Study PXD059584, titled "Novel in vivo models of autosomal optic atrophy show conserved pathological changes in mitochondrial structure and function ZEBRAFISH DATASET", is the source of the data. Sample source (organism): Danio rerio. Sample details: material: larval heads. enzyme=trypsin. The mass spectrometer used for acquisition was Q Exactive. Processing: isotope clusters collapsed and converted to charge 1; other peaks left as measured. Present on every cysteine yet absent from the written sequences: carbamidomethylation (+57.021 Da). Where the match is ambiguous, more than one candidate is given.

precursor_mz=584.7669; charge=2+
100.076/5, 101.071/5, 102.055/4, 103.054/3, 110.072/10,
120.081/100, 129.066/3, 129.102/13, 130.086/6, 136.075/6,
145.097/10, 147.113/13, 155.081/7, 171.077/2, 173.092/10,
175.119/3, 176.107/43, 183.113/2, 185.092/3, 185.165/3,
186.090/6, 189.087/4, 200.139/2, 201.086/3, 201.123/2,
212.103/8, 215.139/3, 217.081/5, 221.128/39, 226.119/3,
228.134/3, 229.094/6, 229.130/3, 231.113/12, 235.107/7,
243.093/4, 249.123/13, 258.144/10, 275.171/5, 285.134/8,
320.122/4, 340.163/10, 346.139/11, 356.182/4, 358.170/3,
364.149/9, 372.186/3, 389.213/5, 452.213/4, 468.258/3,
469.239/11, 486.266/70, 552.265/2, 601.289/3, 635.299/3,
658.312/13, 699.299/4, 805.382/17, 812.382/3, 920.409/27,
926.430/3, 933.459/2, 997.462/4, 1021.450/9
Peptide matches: {"FTDFGDPNQK": 0.99}
PTMs: none | Elemental formula: C52H73N13O18 | Precursor error: -0.3 ppm | Backbone bonds with an ion: 9 of 9 | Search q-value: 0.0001 | Protein match: Collagen, type XI, alpha 1a isoform X1 (col11a1a, A0A8M2BA28) | Protein positions: 1793-1802
Identified fragments:
immonium Q: 101.071
immonium F: 120.081
y1-H2O: 129.102
y1-NH3: 130.086
y1: 147.113
internal-TD-CO: 189.087
internal-PN: 212.103
internal-TD: 217.081
a2: 221.128
b2-H2O: 231.113
b2: 249.123
y2-NH3: 258.144
y2: 275.171
internal-DFG: 320.122
internal-PNQ: 340.163
b3-H2O: 346.139
b3: 364.149
y3-NH3: 372.186
y3: 389.213
y4-H2O: 468.258
y4-NH3: 469.239
y4: 486.266
y5: 601.289
y6: 658.312
y7: 805.382
y8: 920.409
y9: 1021.450